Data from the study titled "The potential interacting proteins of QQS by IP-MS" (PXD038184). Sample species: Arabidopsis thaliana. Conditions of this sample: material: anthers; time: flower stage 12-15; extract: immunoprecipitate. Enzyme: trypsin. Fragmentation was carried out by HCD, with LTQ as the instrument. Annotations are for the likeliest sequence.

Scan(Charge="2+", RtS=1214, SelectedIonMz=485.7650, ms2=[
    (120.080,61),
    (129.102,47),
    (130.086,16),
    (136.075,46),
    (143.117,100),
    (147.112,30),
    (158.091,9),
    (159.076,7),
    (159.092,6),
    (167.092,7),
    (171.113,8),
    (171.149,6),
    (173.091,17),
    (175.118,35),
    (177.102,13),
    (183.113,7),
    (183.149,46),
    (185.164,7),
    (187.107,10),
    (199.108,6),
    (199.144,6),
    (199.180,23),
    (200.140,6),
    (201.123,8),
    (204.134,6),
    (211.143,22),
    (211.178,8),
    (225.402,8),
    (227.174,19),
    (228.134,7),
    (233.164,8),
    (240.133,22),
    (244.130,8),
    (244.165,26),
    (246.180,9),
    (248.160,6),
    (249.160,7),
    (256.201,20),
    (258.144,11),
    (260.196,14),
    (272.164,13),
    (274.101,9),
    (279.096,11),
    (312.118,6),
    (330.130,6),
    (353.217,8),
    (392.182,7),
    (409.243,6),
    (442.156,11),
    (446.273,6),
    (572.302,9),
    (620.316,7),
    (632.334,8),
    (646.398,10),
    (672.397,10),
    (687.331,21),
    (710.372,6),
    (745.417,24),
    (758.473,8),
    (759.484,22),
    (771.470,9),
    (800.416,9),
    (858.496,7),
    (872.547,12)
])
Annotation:
147.112 → y1 +K
246.180 → y2 +V
409.243 → y3 +Y
572.302 → y4 +Y
687.331 → y5 +D
800.416 → y6 +I
171.113 → b1 +[+57.0215]-L
129.102 → y1-H2O
130.086 → y1-NH3
143.117 → a1
256.201 → a2
392.182 → IDY internal
442.156 → DYY internal
136.075 → imm Y
Leading candidate: [+57.0215]-LIDYYVK, probability 75%